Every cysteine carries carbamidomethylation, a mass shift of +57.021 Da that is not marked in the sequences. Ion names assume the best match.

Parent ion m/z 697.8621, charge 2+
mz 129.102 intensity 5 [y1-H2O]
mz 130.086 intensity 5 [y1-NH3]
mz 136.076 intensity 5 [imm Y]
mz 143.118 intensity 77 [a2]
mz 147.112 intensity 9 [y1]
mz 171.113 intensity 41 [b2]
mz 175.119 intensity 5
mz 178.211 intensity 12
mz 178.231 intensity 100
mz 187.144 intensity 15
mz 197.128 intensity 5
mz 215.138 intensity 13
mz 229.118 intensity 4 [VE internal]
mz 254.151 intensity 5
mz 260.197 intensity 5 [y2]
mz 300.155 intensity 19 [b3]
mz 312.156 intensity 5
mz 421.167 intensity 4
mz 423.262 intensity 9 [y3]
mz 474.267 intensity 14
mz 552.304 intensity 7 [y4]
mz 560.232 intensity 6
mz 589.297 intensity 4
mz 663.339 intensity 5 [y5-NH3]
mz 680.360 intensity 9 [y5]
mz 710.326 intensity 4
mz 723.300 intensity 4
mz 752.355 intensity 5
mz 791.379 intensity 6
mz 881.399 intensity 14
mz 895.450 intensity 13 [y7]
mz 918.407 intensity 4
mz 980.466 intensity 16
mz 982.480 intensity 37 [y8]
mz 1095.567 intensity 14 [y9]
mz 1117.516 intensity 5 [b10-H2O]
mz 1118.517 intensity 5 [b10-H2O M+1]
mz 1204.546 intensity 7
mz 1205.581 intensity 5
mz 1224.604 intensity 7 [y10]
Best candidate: AVELSSQQEYLK
ID confidence: secure, 99%
Formula: C61H99N15O22; Calculated monoisotopic mass: 1393.7089 Da; Mass error: +0.5 ppm; Intensity explained: 53%; Bond coverage: 9 of 11; Protein's organism: Arabidopsis thaliana

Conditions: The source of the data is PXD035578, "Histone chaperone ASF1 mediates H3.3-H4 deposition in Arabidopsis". This sample is of Arabidopsis thaliana origin. The study asks whether the Arabidopsis histone chaperone ASF1 works with the HIRA (H3.3) or CAF-1 (H3.1) deposition pathway. Immunoprecipitation-mass spectrometry of tagged ASF1A and ASF1B from inflorescences identified interacting proteins, alongside genetic, chromatin and transcriptomic analyses of asf1 mutants. Conditions of this sample: strain: Col-0; method: IP-MS, 140 min gradient, Orbitrap. Cleavage enzyme: trypsin. Tandem mass spectra were obtained by HCD.